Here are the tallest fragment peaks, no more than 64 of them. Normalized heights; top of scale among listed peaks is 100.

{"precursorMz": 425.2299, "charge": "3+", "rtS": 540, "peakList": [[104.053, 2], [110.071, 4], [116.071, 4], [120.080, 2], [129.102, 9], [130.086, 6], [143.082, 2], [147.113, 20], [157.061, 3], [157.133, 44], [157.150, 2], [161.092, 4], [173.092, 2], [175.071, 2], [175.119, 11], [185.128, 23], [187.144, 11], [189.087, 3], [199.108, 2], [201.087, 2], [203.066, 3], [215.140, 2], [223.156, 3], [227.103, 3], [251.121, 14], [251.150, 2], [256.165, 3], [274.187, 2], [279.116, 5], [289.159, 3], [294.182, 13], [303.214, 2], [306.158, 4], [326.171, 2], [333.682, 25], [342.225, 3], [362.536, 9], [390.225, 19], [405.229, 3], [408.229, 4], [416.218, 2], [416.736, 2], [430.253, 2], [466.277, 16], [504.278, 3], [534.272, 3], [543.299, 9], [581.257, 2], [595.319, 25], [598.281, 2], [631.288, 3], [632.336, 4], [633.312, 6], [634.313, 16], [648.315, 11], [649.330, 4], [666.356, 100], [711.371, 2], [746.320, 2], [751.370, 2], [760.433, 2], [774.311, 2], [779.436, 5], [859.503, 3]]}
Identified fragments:
  175.119 y1 +R
  274.187 y2 +V
  504.278 y4 +TE
  632.336 y5 +Q
  760.433 y6 +K
  859.503 y7 +V
  430.253 y7++
  543.299 y9++ +PE
  362.536 y9+++
  189.087 b2 +ST
  161.092 a2
Matches:
* STPEVKQTEVR	90%
PTMs: none; Monoisotopic mass: 1272.6674 Da; Precursor error: +0.4 ppm; Bonds covered: 7 of 10; Protein: threonine ammonia-lyase (Amuc_0585, B2UPE5); Residues: 123-133; Organism: Akkermansia muciniphila; Stretches of unproven order: S1-T2, P3-E4, T8-E9
Probably co-isolated: ALAEYKR (2+, m/z 425.74): b2 185.128, b3 256.165, y2 303.214, y3 466.277, y4 595.319, y5 666.356, y6 779.436

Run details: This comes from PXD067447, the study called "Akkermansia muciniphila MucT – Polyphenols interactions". The sample was obtained from Akkermansia muciniphila ATCC BAA-835. Sample conditions: strain: MucT (ATCC BAA-835); material: cells; medium: basal medium; treatment: vehicle control; time: 21 h. The digesting enzyme was trypsin. Instrument = Orbitrap Exploris 480; fragmentation = HCD.